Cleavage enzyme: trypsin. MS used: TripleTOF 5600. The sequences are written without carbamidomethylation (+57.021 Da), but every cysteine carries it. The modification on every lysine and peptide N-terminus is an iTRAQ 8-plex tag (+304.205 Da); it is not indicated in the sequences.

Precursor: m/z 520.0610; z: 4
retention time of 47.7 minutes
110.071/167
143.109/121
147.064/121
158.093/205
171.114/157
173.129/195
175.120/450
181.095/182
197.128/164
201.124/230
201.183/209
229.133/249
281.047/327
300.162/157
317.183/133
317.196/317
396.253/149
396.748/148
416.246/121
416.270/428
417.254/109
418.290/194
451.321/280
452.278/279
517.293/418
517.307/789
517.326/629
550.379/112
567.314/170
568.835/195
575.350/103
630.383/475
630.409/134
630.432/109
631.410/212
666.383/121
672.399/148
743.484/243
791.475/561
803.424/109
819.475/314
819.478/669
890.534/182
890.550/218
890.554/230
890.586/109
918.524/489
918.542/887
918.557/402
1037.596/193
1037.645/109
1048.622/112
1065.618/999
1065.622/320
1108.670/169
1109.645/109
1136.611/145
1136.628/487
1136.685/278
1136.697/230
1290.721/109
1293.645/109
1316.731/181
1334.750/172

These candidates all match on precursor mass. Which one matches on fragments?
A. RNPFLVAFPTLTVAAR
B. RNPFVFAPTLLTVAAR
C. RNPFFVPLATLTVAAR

Option B.

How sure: 0.99
Peaks accounted for:
- b6, 1065.618
- b5, 918.542
- y5, 517.307
- b4, 819.478
- y6, 630.383
- y1, 175.120
- y3, 317.196
- y2-NH3, 229.133
- y7, 743.484
- a5, 890.550
- y1-NH3, 158.093
- b7 2+, 568.835
- b9-H2O, 1316.731
- b9, 1334.750
- y3-NH3, 300.162
- b3, 672.399
- b2, 575.350